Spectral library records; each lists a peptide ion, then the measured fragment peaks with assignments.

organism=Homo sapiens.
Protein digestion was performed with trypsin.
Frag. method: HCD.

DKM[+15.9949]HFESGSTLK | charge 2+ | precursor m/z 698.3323
• 129.102 <100> "y1-H2O"
• 130.086 <22> "y1-NH3"
• 147.113 <34> "y1"
• 166.061 <5>
• 175.119 <14>
• 191.118 <6>
• 197.164 <6>
• 209.092 <5>
• 216.134 <7> "a2"
• 221.103 <7>
• 226.118 <14> "b2-H2O"
• 242.186 <12> "y2-H2O"
• 244.129 <15> "b2"
• 260.197 <20> "y2"
• 273.134 <6>
• 274.187 <7>
• 284.102 <5>
• 301.129 <16>
• 309.155 <8>
• 327.166 <7> "b3-CH4SO"
• 343.234 <7> "y3-H2O"
• 361.243 <7> "y3"
• 407.233 <5>
• 440.262 <7>
• 458.259 <6>
• 464.224 <9> "b4-CH4SO"
• 503.254 <14> "y9 2+"
• 505.297 <6> "y5"
• 527.284 <5>
• 531.317 <5>
• 536.258 <6>
• 544.771 <10> "y10-CH4SO 2+"
• 550.729 <5>
• 576.772 <9> "y10 2+"
• 592.329 <12> "y6"
• 593.279 <5>
• 595.308 <6>
• 607.303 <5>
• 608.819 <9>
• 620.232 <6>
• 632.366 <5>
• 634.301 <7>
• 657.322 <7>
• 666.339 <33>
• 666.388 <7>
• 696.359 <7>
• 703.370 <5>
• 721.372 <16> "y7"
• 868.440 <28> "y8"
• 874.461 <9>
• 938.463 <6>
• 989.491 <9>
• 993.513 <8>
• 1005.520 <37>
• 1043.591 <5>
• 1072.551 <5>
• 1088.561 <11>
• 1090.538 <23>
• 1093.565 <9>
• 1094.541 <13>
• 1107.592 <5>
• 1154.564 <12>
• 1203.628 <9>
• 1267.656 <5>
Posterior probability: 99%

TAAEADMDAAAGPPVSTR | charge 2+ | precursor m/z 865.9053
• 129.102 <4>
• 138.055 <6>
• 143.081 <6> "internal-AA"
• 145.097 <15> "a2"
• 147.112 <4>
• 155.081 <4> "b2-H2O"
• 173.092 <34> "b2"
• 175.119 <13> "y1"
• 199.108 <6>
• 201.087 <24> "internal-AE"
• 226.119 <6> "b3-H2O"
• 244.129 <22> "b3"
• 258.088 <4>
• 272.124 <20> "internal-AAE"
• 276.166 <5> "y2"
• 298.104 <4> "internal-EAD-H2O"
• 316.113 <4> "internal-EAD"
• 343.161 <5> "internal-AAEA"
• 345.178 <5> "a4"
• 355.161 <8> "b4-H2O"
• 363.199 <21> "y3"
• 373.172 <15> "b4"
• 387.150 <10> "internal-AEAD"
• 421.153 <4>
• 426.198 <6> "b5-H2O"
• 433.139 <5> "internal-ADMD"
• 444.206 <6> "b5"
• 458.188 <5>
• 504.174 <3>
• 541.227 <12> "b6-H2O"
• 559.234 <9> "b6"
• 559.319 <8> "y5"
• 562.179 <2>
• 575.212 <4>
• 615.206 <4>
• 633.216 <5>
• 656.371 <62> "y6"
• 686.241 <2>
• 690.268 <3> "b7"
• 696.368 <5> "y7-NH3"
• 704.250 <5>
• 713.393 <100> "y7"
• 728.614 <4>
• 754.302 <2>
• 768.923 <5>
• 775.293 <4>
• 784.430 <73> "y8"
• 787.293 <5> "b8-H2O"
• 805.304 <4> "b8"
• 811.117 <4>
• 823.236 <2>
• 831.494 <6>
• 855.467 <54> "y9"
• 858.331 <5> "b9-H2O"
• 926.504 <42> "y10"
• 929.365 <4> "b10-H2O"
• 1041.532 <43> "y11"
• 1083.574 <9>
• 1084.562 <2>
• 1172.574 <22> "y12"
• 1287.598 <28> "y13"
• 1358.634 <17> "y14"
• 1360.622 <5>
• 1487.661 <6>
Posterior probability: 99%

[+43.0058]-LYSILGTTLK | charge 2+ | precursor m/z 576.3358
• 107.049 <2>
• 110.071 <3>
• 119.049 <3>
• 120.080 <13>
• 129.102 <75> "a1"
• 130.086 <6> "y1-NH3"
• 133.085 <3>
• 133.127 <1>
• 136.075 <100> "imm(Y)"
• 137.116 <5>
• 147.112 <11> "y1"
• 151.138 <2>
• 157.097 <43> "b1"
• 159.091 <2>
• 170.116 <2>
• 173.128 <8> "internal-SI-CO"
• 183.148 <2>
• 185.127 <3>
• 187.143 <2> "internal-TL-CO"
• 199.180 <4> "internal-IL-CO"
• 201.123 <4> "internal-SI"
• 215.138 <4> "internal-TL"
• 223.106 <3> "internal-YS-CO"
• 224.102 <1>
• 225.196 <1>
• 227.175 <4> "internal-IL"
• 239.210 <3>
• 242.113 <7>
• 249.159 <16>
• 251.101 <3> "internal-YS"
• 254.150 <1>
• 260.196 <8> "y2"
• 277.153 <6>
• 320.159 <21> "b2"
• 337.187 <3>
• 346.175 <19> "internal-YSI-H2O"
• 355.196 <6>
• 361.242 <10> "y3"
• 364.185 <5> "internal-YSI"
• 373.206 <3> "internal-LGTT"
• 389.180 <47> "b3-H2O"
• 407.191 <11> "b3"
• 450.271 <1>
• 459.255 <1>
• 462.289 <8> "y4"
• 468.278 <5>
• 483.288 <1>
• 501.299 <5> "y5-H2O"
• 502.262 <12> "b4-H2O"
• 519.311 <49> "y5"
• 521.316 <1>
• 537.295 <2>
• 581.361 <3>
• 614.381 <4> "y6-H2O"
• 632.395 <53> "y6"
• 745.478 <16> "y7"
• 755.473 <3>
• 756.467 <1>
• 814.493 <5> "y8-H2O"
• 832.509 <52> "y8"
• 884.512 <4>
• 977.554 <4> "y9-H2O"
• 995.572 <29> "y9"
• 997.595 <7>
Posterior probability: 99%

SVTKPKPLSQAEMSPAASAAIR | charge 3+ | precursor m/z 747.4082
• 129.103 <15>
• 159.114 <31> "a2"
• 169.098 <3> "b2-H2O"
• 175.120 <4> "y1"
• 187.109 <17> "b2"
• 201.088 <2> "internal-AE"
• 212.140 <2> "internal-TK-H2O"
• 216.099 <2> "internal-SQ"
• 226.156 <6> "internal-KP"
• 230.151 <18> "internal-TK"
• 288.157 <8> "b3"
• 378.724 <28> "y8 2+"
• 422.240 <6> "y9 2+"
• 430.277 <2> "y4"
• 517.312 <11> "y5"
• 533.820 <3> "b10 2+"
• 541.308 <3>
• 560.331 <4> "b11-H2O 2+"
• 569.340 <6> "b11 2+"
• 588.351 <16> "y6"
• 606.328 <2>
• 619.861 <3>
• 624.851 <4> "b12-H2O 2+"
• 633.862 <17> "b12 2+"
• 649.845 <4>
• 651.389 <2> "internal-PKPLSQ"
• 659.385 <14> "y7"
• 661.383 <6>
• 699.382 <7> "b13 2+"
• 699.879 <7> "b13 2+ isotope"
• 722.412 <3>
• 733.886 <7> "b14-H2O 2+"
• 741.409 <6> "prec-H2O 3+"
• 742.080 <10>
• 742.896 <15> "b14 2+"
• 752.455 <2>
• 756.439 <100> "y8"
• 800.412 <4> "y16 2+"
• 843.471 <51> "y9"
• 851.459 <6>
• 852.505 <2>
• 880.524 <3>
• 904.473 <2> "y18-NH3 2+"
• 912.993 <9> "y18 2+"
• 913.494 <12> "y18 2+ isotope"
• 938.568 <4> "b9"
• 951.566 <6>
• 974.516 <26> "y10"
• 977.038 <4> "y19 2+"
• 982.510 <5>
• 1027.562 <6> "y20 2+"
• 1066.627 <4> "b10"
• 1069.533 <6>
• 1080.607 <6>
• 1085.542 <3> "y11-H2O"
• 1103.557 <17> "y11"
• 1105.553 <2>
• 1137.672 <5> "b11"
• 1174.600 <9> "y12"
• 1266.718 <7> "b12"
• 1298.682 <2>
• 1397.759 <4> "b13"
• 1466.779 <3> "b14-H2O"
• 1484.781 <7> "b14"
Posterior probability: 99%

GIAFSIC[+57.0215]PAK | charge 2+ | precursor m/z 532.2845
• 101.072 <7>
• 102.055 <12>
• 104.053 <6>
• 110.072 <39>
• 120.081 <100> "imm(F)"
• 129.102 <54> "y1-H2O"
• 130.065 <15>
• 130.086 <17> "y1-NH3"
• 136.076 <27>
• 141.102 <5>
• 143.118 <81> "a2"
• 147.113 <29> "y1"
• 149.045 <6>
• 155.081 <6>
• 157.134 <6> "internal-IA-CO"
• 158.092 <6>
• 159.092 <13>
• 167.055 <6>
• 170.060 <9>
• 171.113 <45> "b2"
• 173.128 <18>
• 175.119 <22>
• 183.113 <6>
• 183.149 <6>
• 185.128 <6> "internal-IA"
• 185.164 <11>
• 191.118 <16>
• 197.129 <8>
• 199.181 <9>
• 200.140 <15> "y2-H2O"
• 201.123 <15> "y2-NH3"
• 207.113 <6>
• 215.139 <23>
• 218.150 <5> "y2"
• 221.085 <9>
• 225.042 <11>
• 226.083 <8>
• 228.135 <9>
• 239.095 <23>
• 240.133 <7>
• 242.150 <15> "b3"
• 244.093 <6>
• 245.093 <6>
• 253.094 <6>
• 258.143 <9>
• 260.197 <6>
• 299.061 <8>
• 315.203 <38> "y3"
• 365.193 <7>
• 367.141 <8>
• 457.222 <5> "y4-H2O"
• 475.230 <15> "y4"
• 479.238 <7>
• 514.203 <11>
• 558.266 <6>
• 588.316 <9> "y5"
• 592.318 <6>
• 606.364 <8>
• 675.349 <33> "y6"
• 732.376 <7>
• 750.392 <11>
• 822.420 <21> "y7"
• 849.464 <12>
• 893.458 <27> "y8"
Posterior probability: 99%